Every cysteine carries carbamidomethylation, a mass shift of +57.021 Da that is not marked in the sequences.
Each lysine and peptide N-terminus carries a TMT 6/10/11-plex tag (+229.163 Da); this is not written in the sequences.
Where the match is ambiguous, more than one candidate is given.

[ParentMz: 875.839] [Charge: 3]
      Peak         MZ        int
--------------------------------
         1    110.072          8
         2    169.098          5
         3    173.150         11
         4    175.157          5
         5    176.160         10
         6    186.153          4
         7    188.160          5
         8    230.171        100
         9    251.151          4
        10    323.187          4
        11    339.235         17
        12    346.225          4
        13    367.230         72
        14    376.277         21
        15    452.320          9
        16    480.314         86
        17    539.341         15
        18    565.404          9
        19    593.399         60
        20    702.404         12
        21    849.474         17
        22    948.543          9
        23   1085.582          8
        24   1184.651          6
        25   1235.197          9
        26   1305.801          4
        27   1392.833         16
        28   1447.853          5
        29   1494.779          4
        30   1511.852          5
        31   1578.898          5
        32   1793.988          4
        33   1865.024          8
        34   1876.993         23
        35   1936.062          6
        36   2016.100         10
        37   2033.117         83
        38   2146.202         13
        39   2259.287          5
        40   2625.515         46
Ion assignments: 376.28 y1 | 539.34 y2 | 702.40 y3 | 849.47 y4 | 948.54 y5 | 1305.80 y6 | 1392.83 y7 | 1578.90 y9 | 1793.99 y11 | 1865.02 y12 | 1936.06 y13 | 2033.12 y14 | 2146.20 y15 | 2259.29 y16 | 367.23 b1 | 480.31 b2 | 593.40 b3 | 2016.10 y14-NH3 | 339.24 a1 | 452.32 a2 | 565.40 a3 | 2625.52 p | 169.10 internal PA | 110.07 imm. H | 230.17 cleaved tag
Proposed sequence: HLIPAANTGESKVFYYK
Certainty: 99%
Modifications: only the fixed ones | Elemental formula: C115[13C]12H196N25[15N]3O31 | Calculated monoisotopic mass: 2624.4935 Da | Bonds covered: 14 of 16 | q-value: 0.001 | From protein: 14-3-3 protein epsilon (YWHAE, P62258) | Precursor neutral mass: 2624.495 Da

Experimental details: Organism(s): Homo sapiens. Protease for the digest: trypsin. Mass spectrometer: Q Exactive HF-X. Fragment peaks have been charge-reduced to 1+ wherever their charge could be determined.